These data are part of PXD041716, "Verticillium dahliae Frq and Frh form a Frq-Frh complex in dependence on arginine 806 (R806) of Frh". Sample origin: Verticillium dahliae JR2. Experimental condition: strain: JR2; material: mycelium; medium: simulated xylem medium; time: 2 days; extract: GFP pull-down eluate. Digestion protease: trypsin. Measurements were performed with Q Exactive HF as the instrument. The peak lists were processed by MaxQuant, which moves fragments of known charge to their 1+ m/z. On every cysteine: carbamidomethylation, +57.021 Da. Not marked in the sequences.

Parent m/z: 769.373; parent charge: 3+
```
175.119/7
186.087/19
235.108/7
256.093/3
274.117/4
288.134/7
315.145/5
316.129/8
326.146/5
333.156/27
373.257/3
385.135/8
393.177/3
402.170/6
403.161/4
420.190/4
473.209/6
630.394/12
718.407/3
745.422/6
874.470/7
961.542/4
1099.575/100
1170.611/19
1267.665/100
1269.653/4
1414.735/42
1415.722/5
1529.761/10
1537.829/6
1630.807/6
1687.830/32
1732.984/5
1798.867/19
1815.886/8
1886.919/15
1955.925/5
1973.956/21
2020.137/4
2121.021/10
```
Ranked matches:
* NAFSAQGTDFPAPQEDKEVVR (0.99)
Mods: none | Explained intensity: 87% | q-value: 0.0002 | Specificity: one end was not made by the enzyme | Residues whose order the peaks leave open: N1-A2, P13-Q14, K17-E18
Ions assigned: y(9) 1099.58 | y(11) 1267.67 | y(12) 1414.74 | y(15) 1687.83 | b(3) 333.16 | y(18) 1973.96 | b(2) 186.09 | y(10) 1170.61 | y(16)-NH3 1798.87 | y(17) 1886.92 | y(5) 630.39 | y(19) 2121.02 | y(13) 1529.76 | y(16) 1815.89 | b(3)-NH3 316.13 | y(7) 874.47 | y(1) 175.12 | int(FS) 235.11 | y(6) 745.42 | b(5)-H2O 473.21 | y(14) 1630.81 | b(3)-H2O 315.15 | b(4)-NH3 403.16 | b(4) 420.19 | y(3) 373.26